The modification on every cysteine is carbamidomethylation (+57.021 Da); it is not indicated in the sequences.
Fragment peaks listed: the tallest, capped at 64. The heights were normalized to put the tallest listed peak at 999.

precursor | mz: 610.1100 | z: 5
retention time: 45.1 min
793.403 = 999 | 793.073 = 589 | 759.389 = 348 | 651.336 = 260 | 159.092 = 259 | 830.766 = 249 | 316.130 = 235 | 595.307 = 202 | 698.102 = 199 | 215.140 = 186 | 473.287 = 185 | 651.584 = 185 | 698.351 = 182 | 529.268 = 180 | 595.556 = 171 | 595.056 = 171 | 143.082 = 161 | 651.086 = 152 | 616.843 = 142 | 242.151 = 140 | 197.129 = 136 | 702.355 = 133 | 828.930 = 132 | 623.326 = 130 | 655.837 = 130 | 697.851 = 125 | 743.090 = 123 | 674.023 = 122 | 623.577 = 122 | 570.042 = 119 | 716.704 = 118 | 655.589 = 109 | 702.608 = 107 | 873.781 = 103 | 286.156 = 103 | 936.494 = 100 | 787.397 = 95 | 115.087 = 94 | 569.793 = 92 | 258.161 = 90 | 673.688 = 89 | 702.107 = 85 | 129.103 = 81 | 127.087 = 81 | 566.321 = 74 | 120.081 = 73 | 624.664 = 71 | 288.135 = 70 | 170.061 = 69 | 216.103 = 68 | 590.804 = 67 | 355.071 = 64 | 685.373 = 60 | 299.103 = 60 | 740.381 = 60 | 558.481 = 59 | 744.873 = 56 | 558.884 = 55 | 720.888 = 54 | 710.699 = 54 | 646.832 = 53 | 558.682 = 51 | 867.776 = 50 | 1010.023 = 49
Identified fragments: a2 = 115.087, immonium F = 120.081, b2 = 143.082, immonium W = 159.092, b3 = 242.151, y8(2+) = 473.287, y10(2+) = 566.321, y11(2+) = 616.843, y17(3+) = 624.664, y18(3+) = 673.688, y18(3+) M+1 = 674.023, y12(2+) = 685.373, y19(3+) = 716.704, y13(2+) = 720.888, y20(3+) = 740.381, y21(3+) = 759.389, y22(3+) = 793.073, y22(3+) M+1 = 793.403, y15(2+) = 828.930, y23(3+) = 830.766, y24(3+) = 873.781, y17(2+) = 936.494, y18(2+) = 1010.023
Possible peptides:
  AAVWEITGAEFSKSEAHTADGISIRFPR | probable, 90%
Mass error: -5.6 ppm | Bonds covered: 16 of 27 | Protein: DNA ligase 3 (LIG3, P49916) | Residues: 779-806 | Protein's organism: Homo sapiens

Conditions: Taxon: Homo sapiens. Digestion: trypsin. Fragmented by HCD.